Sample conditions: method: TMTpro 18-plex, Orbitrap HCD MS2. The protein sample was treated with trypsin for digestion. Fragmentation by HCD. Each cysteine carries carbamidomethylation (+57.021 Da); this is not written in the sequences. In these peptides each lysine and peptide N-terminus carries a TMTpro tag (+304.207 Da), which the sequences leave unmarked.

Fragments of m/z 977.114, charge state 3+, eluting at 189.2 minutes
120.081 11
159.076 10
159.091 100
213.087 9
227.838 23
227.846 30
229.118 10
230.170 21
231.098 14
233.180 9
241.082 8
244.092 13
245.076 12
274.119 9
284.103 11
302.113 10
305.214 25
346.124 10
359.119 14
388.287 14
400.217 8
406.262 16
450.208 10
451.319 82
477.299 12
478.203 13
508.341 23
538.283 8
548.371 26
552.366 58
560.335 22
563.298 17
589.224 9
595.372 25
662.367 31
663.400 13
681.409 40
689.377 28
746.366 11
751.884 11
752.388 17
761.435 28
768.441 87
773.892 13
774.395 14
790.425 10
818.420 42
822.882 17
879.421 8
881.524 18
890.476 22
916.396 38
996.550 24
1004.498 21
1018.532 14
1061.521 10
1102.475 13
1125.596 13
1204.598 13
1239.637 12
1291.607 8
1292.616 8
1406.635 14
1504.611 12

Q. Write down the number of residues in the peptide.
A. 19 residues long.

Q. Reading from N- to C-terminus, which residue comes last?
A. K, that is, lysine.

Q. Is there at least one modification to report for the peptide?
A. Yes (phosphorylation on T3).

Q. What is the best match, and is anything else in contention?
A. TAT[Phospho]EEWGTEDWNEDLSETK, 0.99

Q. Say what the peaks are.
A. {"int GT": 159.08, "imm(W)": 159.09, "int TE-H2O": 213.09, "int DL": 229.12, "int TE": 231.10, "int NE": 244.09, "int ED": 245.08, "int DW-CO": 274.12, "int DW": 302.11, "whole tag": 305.21, "int TED": 346.12, "int NED": 359.12, "b1": 406.26, "y1": 451.32, "b2": 477.30, "y2": 552.37, "b3-H3PO4": 560.34, "y7 2+": 563.30, "y3-H2O": 663.40, "y3": 681.41, "b4-H3PO4": 689.38, "y4": 768.44, "b5-H3PO4": 818.42, "y5": 881.52, "b5": 916.40, "y6": 996.55, "b6-H3PO4": 1004.50, "b7-H3PO4": 1061.52, "b6": 1102.48, "y7": 1125.60, "y8": 1239.64, "b9-H3PO4": 1291.61, "b9-H3PO4 iso1": 1292.62, "b10-H3PO4": 1406.64, "b10": 1504.61}

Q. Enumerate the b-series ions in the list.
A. b1, b2, b5, b6 and b10.

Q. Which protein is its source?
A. Ubiquitin-associated protein 2-like (UBAP2L, Q14157), residues 239 to 257.

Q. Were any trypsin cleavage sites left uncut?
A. Count: 0.